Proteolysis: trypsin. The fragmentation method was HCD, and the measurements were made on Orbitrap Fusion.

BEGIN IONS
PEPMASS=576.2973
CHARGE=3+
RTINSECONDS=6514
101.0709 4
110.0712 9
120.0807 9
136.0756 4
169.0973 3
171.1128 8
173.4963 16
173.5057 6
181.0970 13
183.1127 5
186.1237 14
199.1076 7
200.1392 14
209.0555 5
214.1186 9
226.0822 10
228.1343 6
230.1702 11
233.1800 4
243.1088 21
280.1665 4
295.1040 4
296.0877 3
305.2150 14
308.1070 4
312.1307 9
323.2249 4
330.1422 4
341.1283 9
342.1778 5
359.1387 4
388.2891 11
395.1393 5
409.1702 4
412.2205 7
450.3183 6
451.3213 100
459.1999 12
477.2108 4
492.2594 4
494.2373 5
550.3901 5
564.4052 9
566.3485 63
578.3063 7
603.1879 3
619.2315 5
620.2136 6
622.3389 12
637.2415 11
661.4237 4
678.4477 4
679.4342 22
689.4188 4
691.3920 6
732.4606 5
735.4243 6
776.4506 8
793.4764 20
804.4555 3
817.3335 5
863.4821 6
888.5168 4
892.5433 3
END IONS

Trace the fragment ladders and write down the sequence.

The precursor is at m/z 576.2973, its charge is 3+, and its neutral mass is 1725.870 Da.

y series, C-terminal residue first, counted from water plus a proton (19.018):
y1 451.3213: +432.3035 = K(+304.21)
y2 566.3485: +115.0272 = D
y3 679.4342: +113.0857 = L/I
y4 793.4764: +114.0422 = N
y5 892.5433: +99.0669 = V
Gap from the last y ion to MH+: 834.33 = a gap, left open

b fragments, read from the N-terminus, starting with one proton (1.007):
b2 243.1088: +242.1015 = a gap, perhaps N + Q
b3 330.1422: +87.0334 = S
b4 477.2108: +147.0686 = F
b5 637.2415: +160.0307 = C(+57.02)

b 637.2415 plus y 892.5433 differs from the neutral mass plus two protons by 198.10 = a gap, perhaps P + T

Combined: [242.1015 Da]SFC[Carbamidomethyl][198.10 Da]VNLDK[TMTpro]. These steps give only the mass of each gap. Any L could be I.

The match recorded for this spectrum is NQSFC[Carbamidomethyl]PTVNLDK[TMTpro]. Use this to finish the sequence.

242.1015: NQ, 242.102 by calculation
198.10: PT, 198.100 by calculation
Total: 1725.868 Da calculated, 1725.870 Da from the precursor.

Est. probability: 99%
Interpreted peaks:
y1 +K[TMTpro] 451.3213
y2 +D 566.3485
y3 +L 679.4342
y4 +N 793.4764
y5 +V 892.5433
b2 +NQ 243.1088
b3 +S 330.1422
b4 +F 477.2108
b5 +C[Carbamidomethyl] 637.2415
y3-H2O 661.4237
y4-NH3 776.4506
b2-NH3 226.0822
b3-H2O 312.1307
b4-H2O 459.1999
b5-H2O 619.2315
b5-NH3 620.2136
b7-H2O 817.3335
internal-PT-CO 171.1128
internal-PT-H2O 181.0970
internal-VN-CO 186.1237
internal-PT 199.1076
internal-NL-CO 200.1392
internal-VN 214.1186
internal-NL 228.1343
internal-FC[Carbamidomethyl] 308.1070
internal-C[Carbamidomethyl]PT-H2O 341.1283
internal-C[Carbamidomethyl]PT 359.1387
internal-SFC[Carbamidomethyl] 395.1393
internal-PTVN 412.2205
imm(Q) 101.0709
imm(F) 120.0807
intact tag 305.2150